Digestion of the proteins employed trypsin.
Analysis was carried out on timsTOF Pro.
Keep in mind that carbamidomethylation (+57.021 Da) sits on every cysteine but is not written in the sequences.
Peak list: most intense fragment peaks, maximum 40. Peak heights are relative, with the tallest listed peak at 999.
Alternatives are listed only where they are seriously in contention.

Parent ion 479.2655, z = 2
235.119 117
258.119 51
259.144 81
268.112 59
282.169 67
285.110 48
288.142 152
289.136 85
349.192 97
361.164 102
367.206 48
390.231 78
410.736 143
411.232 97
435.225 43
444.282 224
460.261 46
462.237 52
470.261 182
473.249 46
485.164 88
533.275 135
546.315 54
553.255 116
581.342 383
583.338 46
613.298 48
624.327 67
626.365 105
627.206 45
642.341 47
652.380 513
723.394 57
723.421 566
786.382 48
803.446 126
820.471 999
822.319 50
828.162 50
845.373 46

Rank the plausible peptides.
HPAAHGVLR - 99%

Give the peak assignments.
820.471 is y8+, 723.421 is y7+, 652.380 is y6+, 581.342 is y5+, 444.282 is y4+, 470.261 is parent-H2O++, 288.142 is b3-H2O+, 410.736 is y8++, 533.275 is internal PAAHGV, 803.446 is y8-NH3+, 235.119 is b2+, 553.255 is b6-H2O+

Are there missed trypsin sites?
None were missed.

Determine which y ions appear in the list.
y4, y5, y6, y7 and y8.